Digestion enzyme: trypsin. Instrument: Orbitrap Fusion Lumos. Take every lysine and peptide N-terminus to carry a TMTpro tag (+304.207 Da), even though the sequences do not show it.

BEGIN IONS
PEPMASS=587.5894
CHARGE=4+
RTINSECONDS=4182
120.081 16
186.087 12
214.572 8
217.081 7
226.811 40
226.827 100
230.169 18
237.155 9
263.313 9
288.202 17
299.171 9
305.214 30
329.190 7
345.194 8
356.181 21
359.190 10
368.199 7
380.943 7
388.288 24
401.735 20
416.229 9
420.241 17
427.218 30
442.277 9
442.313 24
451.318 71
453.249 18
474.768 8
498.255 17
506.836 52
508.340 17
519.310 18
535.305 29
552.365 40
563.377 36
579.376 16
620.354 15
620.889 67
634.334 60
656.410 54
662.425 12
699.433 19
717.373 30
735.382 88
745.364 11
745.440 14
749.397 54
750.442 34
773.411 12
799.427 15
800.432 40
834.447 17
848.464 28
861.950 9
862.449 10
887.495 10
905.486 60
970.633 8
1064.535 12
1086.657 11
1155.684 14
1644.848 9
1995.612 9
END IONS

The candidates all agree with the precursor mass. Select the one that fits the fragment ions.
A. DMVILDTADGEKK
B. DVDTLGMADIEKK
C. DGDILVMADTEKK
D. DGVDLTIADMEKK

B
Counting the matched b and y ions gives 4 for A, 13 for B, 4 for C and 5 for D.

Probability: 99%
Explained peaks: b4 (735.382) | y1 (451.318) | y5^2 (620.889) | b6 (905.486) | b3 (634.334) | y6^2 (656.410) | y3^2 (506.836) | y4^2 (563.377) | y8^2 (750.442) | b4-18 (717.373) | intact tag (305.214) | b5 (848.464) | y2^2 (442.313) | b2 (519.310) | b1 (420.241) | internal DT (217.081)
Likely also present: SLDEVSEFTK, charge 3, m/z 588.33; its peaks: y2 (552.365) | b3 (620.354) | y3 (699.433) | b4 (749.397) | b7 (1064.535)